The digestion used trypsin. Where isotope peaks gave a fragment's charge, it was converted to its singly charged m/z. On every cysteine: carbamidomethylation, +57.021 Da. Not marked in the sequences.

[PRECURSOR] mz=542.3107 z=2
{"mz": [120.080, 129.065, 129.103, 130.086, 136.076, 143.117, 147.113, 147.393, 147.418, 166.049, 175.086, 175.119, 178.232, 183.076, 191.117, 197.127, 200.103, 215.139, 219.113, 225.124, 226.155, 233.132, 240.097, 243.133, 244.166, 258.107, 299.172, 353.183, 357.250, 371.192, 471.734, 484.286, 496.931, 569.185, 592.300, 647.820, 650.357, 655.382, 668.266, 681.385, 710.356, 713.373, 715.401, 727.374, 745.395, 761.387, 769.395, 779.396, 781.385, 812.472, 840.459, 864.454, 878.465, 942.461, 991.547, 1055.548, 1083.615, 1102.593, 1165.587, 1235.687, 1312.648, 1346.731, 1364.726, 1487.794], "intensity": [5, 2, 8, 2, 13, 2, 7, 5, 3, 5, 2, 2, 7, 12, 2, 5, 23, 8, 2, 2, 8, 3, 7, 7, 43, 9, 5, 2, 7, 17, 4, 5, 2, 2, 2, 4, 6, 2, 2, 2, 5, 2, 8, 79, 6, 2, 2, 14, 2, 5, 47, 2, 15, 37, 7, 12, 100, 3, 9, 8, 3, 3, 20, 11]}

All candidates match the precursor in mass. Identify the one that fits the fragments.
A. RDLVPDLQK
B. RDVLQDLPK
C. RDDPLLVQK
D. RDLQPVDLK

RDVLQDLPK, labeled B. The counts of b and y ions that match are 3 for A, 6 for B, 3 for C and 2 for D.

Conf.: very high
Peak assignments: y1-18 (129.103) | y1-17 (130.086) | y1 (147.113) | y2-18 (226.155) | y2 (244.166) | y3 (357.250) | b4 (484.286) | b6 (727.374) | b7 (840.459) | p (1083.615)